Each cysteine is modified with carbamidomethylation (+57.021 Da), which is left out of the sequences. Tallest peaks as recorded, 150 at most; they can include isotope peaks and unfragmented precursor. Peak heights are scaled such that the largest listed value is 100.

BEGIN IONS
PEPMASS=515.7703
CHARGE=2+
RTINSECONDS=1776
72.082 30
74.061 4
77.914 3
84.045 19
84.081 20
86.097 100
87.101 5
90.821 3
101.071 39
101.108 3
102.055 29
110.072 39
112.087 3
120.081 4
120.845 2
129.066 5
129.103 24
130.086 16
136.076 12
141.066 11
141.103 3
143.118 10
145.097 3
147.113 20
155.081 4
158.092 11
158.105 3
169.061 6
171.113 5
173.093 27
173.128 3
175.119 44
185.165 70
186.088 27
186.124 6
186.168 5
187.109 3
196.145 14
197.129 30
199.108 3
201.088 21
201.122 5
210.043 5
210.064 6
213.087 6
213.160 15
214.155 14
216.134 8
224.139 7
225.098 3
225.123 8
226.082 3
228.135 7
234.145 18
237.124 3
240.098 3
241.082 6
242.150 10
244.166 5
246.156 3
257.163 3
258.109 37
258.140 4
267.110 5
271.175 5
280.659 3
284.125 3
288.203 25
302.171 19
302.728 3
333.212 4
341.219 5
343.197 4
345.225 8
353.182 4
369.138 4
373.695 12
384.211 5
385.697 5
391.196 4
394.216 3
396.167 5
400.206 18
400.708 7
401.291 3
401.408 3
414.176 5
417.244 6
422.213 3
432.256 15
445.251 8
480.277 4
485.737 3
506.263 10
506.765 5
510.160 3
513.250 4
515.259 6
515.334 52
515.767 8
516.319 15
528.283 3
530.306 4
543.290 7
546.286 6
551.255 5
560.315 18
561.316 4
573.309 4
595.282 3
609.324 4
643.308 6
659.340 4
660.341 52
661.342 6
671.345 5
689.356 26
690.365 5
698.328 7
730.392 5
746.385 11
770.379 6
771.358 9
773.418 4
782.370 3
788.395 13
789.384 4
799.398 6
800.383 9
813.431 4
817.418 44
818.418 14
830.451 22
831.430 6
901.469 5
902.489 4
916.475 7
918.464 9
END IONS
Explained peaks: 147.113 = y1 +K; 234.145 = y2 +S; 333.212 = y3 +V; 480.277 = y4 +F; 609.324 = y5 +E; 746.385 = y6 +H; 373.695 = y6²⁺; 186.088 = b2 +AN; 422.213 = b4 +VH; 551.255 = b5 +E; 698.328 = b6 +F; 129.103 = y1-H2O; 130.086 = y1-NH3; 216.134 = y2-H2O; 169.061 = b2-NH3; 158.092 = a2; 257.163 = a3; 515.767 = p²⁺; 72.082 = immonium V; 84.045 = immonium E-H2O; 84.081 = immonium K-NH3; 101.108 = immonium K; 102.055 = immonium E; 110.072 = immonium H; 120.081 = immonium F
Ranking:
1) ANVHEFVSK (fairly confident, 95%)
Modifications: none
Calculated monoisotopic mass: 1029.5243 Da
Intensity explained: 22%
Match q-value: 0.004
Observed mass: 1029.526 Da
Peptide ends: one end was not made by the enzyme
Order not shown by the fragments: A1-N2

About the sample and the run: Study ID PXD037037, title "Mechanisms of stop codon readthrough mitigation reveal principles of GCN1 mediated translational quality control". The study's record names Caenorhabditis elegans and Homo sapiens. Peptides were produced with trypsin as the protease. Spectra were recorded on Q Exactive HF using HCD fragmentation.